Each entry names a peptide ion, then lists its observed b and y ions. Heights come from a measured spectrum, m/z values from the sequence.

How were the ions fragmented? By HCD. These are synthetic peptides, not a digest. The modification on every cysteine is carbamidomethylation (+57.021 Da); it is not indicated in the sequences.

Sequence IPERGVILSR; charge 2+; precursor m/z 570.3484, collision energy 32
(175.119 100) [y1]; (400.759 73) [y7^2+]; (513.806 57) [y9^2+]; (644.409 54) [y6]; (765.462 38) [b7];
(965.578 32) [b9]; (496.288 30) [b4]; (878.546 29) [b8]; (652.378 20) [b6]; (211.144 11) [b2];
(465.280 11) [y8^2+]; (488.319 11) [y4]; (262.151 9) [y2]; (375.235 9) [y3]; (340.187 5) [b3];
(383.235 4) [b7^2+]; (587.388 4) [y5]

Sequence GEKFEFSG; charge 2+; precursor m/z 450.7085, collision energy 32
(163.071 100) [y2]; (591.277 53) [b5]; (462.235 32) [b4]; (738.346 24) [b6]; (187.071 17) [b2];
(714.346 16) [y6]; (315.166 10) [b3]; (310.140 6) [y3]; (413.193 3) [b7^2+]; (296.142 2) [b5^2+];
(825.378 1) [b7]

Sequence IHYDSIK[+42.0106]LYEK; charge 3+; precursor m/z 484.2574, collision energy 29
(722.408 100) [y5]; (552.303 79) [y4]; (616.273 60) [b5]; (439.219 56) [y3]; (251.150 33) [b2];
(729.357 27) [b6]; (147.113 21) [y1]; (276.155 18) [y2]; (361.708 18) [y5^2+]; (529.241 13) [b4];
(899.462 13) [b7]; (414.214 11) [b3]; (126.079 3) [b2^2+]; (265.124 3) [b4^2+]; (276.655 3) [y4^2+];
(1012.546 3) [b8]

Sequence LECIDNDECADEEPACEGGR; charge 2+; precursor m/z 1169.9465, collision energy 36
(746.325 100) [y7]; (403.165 32) [b3]; (289.162 26) [y3]; (1004.410 23) [y9]; (875.368 18) [y8];
(243.134 17) [b2]; (1119.437 14) [y10]; (1190.474 14) [y11]; (1350.505 14) [y12]; (578.235 13) [y5];
(418.204 11) [y4]; (175.119 8) [y1]; (1479.547 8) [y13]; (649.272 6) [y6]; (1594.574 5) [y14];
(1708.617 5) [y15]; (1823.644 5) [y16]; (232.140 4) [y2]; (631.276 2) [b5]; (516.249 1) [b4];
(860.345 1) [b7]

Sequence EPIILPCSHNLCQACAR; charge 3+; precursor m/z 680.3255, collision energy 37
(737.311 100) [y12^2+]; (992.440 73) [y8]; (765.313 54) [y6]; (878.397 44) [y7]; (1216.531 34) [y10];
(175.119 25) [y1]; (688.784 22) [y11^2+]; (1129.499 22) [y9]; (605.282 21) [y5]; (793.853 20) [y13^2+];
(477.224 19) [y4]; (565.253 19) [y9^2+]; (608.769 16) [y10^2+]; (406.187 13) [y3]; (1376.562 12) [y11];
(1473.614 8) [y12]; (227.103 7) [b2]; (246.156 7) [y2]; (340.187 4) [b3]; (453.271 3) [b4]

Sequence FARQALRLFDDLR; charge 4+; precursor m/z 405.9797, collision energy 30
(491.948 100) [y12^3+]; (288.203 89) [y2]; (468.269 15) [y11^3+]; (175.119 11) [y1]; (403.230 11) [y3];
(422.251 9) [b7^2+]; (524.301 8) [y8^2+]; (518.257 7) [y4]; (559.819 5) [y9^2+]; (667.354 5) [b11^2+];
(478.793 4) [b8^2+]; (623.849 4) [y10^2+]; (665.325 4) [y5]; (375.214 3) [b3]; (609.841 3) [b10^2+];
(778.409 3) [y6]; (219.113 2) [b2]; (467.759 2) [y7^2+]; (552.327 2) [b9^2+]

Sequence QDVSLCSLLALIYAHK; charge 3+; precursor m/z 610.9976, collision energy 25
(744.916 100) [y13^2+]; (644.858 97) [y11^2+]; (815.477 56) [y7]; (701.400 49) [y12^2+]; (744.440 37) [y6];
(631.356 35) [y5]; (518.272 30) [y4]; (928.561 29) [y8]; (794.450 27) [y14^2+]; (244.093 22) [b2];
(564.842 15) [y10^2+]; (408.242 13) [y7^2+]; (464.784 13) [y8^2+]; (343.161 11) [b3]; (355.209 10) [y3];
(851.963 9) [y15^2+]; (903.424 9) [b8]; (284.172 8) [y2]; (790.340 8) [b7]; (372.724 7) [y6^2+];
(147.113 6) [y1]; (1128.678 6) [y10]; (521.326 5) [y9^2+]; (1041.646 4) [y9]; (316.182 3) [y5^2+];
(543.277 3) [b5]; (1087.545 3) [b10]; (430.193 2) [b4]; (703.308 2) [b6]; (842.940 2) [b15^2+];
(1288.708 2) [y11]; (1016.508 1) [b9]

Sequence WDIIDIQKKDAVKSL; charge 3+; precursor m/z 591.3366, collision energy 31
(302.114 100) [b2]; (679.406 93) [y12^2+]; (735.948 91) [y13^2+]; (793.462 88) [y14^2+]; (622.864 53) [y11^2+];
(219.134 47) [y2]; (347.229 46) [y3]; (565.351 37) [y10^2+]; (415.198 22) [b3]; (132.102 20) [y1];
(632.361 13) [y6]; (760.456 12) [y7]; (517.334 10) [y5]; (888.551 10) [y8]; (508.809 8) [y9^2+];
(446.297 7) [y4]; (380.732 6) [y7^2+]; (1016.610 6) [y9]; (1244.721 6) [y11]; (444.779 5) [y8^2+];
(643.309 4) [b5]; (777.438 4) [b13^2+]; (713.390 3) [b12^2+]; (820.954 3) [b14^2+]; (1129.694 3) [y10];
(528.282 2) [b4]; (1140.641 2) [b9]

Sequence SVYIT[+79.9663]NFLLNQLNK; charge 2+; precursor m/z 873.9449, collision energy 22
(616.341 100) [y5]; (780.895 78) [y12^2+]; (729.425 70) [y6]; (842.509 55) [y7]; (350.171 51) [b3];
(261.156 50) [y2]; (502.298 35) [y4]; (1284.635 32) [y10]; (374.240 27) [y3]; (989.578 27) [y8];
(905.380 26) [b7]; (463.255 23) [b4]; (1103.621 17) [y9]; (1131.549 17) [b9]; (147.113 16) [y1];
(1018.465 15) [b8]; (1486.734 11) [b12]; (1373.650 10) [b11]; (1397.719 10) [y11]; (187.108 9) [b2];
(758.312 7) [b6]; (1245.592 7) [b10]; (699.363 5) [y11^2+]; (1560.782 4) [y12]; (1600.777 4) [b13]

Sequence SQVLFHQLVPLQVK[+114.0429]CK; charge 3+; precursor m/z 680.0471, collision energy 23
(493.776 100) [y7^2+]; (986.545 90) [y7]; (1052.589 58) [b9]; (477.264 27) [b8^2+]; (526.798 25) [b9^2+];
(953.520 23) [b8]; (912.022 21) [y14^2+]; (776.408 17) [y5]; (216.098 16) [b2]; (862.487 14) [y13^2+];
(648.350 11) [y4]; (575.319 10) [b5]; (549.281 9) [y3]; (889.492 8) [y6]; (315.166 6) [b3];
(543.310 6) [y8^2+]; (840.436 6) [b7]; (805.945 5) [y12^2+]; (147.113 4) [y1]; (695.896 4) [b12^2+];
(307.143 3) [y2]; (420.722 3) [b7^2+]; (1085.614 3) [y8]; (428.250 2) [b4]; (631.866 2) [b11^2+];
(745.430 2) [b13^2+]

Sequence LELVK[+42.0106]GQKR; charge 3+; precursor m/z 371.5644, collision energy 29
(658.399 100) [y5]; (488.294 87) [y4]; (329.703 58) [y5^2+]; (379.238 57) [y6^2+]; (435.780 49) [y7^2+];
(757.468 37) [y6]; (243.134 35) [b2]; (500.301 21) [y8^2+]; (175.119 20) [y1]; (303.214 5) [y2];
(216.140 4) [y3^2+]; (431.272 4) [y3]; (244.651 1) [y4^2+]